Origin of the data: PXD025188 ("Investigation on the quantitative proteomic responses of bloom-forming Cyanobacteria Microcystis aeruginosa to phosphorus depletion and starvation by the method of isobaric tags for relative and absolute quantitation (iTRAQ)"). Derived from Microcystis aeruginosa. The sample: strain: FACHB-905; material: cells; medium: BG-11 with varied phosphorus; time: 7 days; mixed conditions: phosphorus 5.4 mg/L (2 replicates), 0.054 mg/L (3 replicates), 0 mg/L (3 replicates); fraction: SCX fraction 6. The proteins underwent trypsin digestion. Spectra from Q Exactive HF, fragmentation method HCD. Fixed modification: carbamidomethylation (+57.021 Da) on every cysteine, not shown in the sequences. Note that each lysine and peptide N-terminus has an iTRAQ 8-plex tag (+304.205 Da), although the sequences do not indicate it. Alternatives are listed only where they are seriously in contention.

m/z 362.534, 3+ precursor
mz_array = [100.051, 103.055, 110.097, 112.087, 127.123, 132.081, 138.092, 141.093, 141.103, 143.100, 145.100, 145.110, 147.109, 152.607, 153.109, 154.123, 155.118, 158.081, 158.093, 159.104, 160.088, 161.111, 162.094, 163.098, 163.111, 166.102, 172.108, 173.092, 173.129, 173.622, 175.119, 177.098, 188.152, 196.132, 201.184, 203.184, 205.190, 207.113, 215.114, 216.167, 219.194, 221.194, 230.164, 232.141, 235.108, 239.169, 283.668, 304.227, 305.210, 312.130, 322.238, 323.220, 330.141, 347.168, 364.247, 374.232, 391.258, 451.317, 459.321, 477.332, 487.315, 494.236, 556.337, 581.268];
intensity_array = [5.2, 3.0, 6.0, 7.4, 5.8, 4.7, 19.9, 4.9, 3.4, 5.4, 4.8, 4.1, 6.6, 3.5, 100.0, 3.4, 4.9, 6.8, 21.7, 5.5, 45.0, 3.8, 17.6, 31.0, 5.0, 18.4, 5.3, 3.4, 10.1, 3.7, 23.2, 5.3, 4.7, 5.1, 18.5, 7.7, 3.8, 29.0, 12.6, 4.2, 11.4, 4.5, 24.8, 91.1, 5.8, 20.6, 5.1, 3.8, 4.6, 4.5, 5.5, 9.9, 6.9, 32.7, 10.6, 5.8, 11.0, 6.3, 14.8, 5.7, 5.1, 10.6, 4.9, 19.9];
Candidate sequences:
1. SISFDGR [99%]
Mods: only the fixed ones
Theoretical neutral mass: 1084.5820 Da
Cleavages seen: 5 of 6
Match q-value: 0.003
Taxon: Microcystis aeruginosa
Stretches of unproven order: S1-I2
Ion assignments:
175.119: y1
232.141: y2
347.168: y3
494.236: y4
581.268: y5
158.093: y1-NH3
215.114: y2-NH3
330.141: y3-NH3
487.315: b2-H2O
364.247: a1
477.332: a2
112.087: immonium R-NH3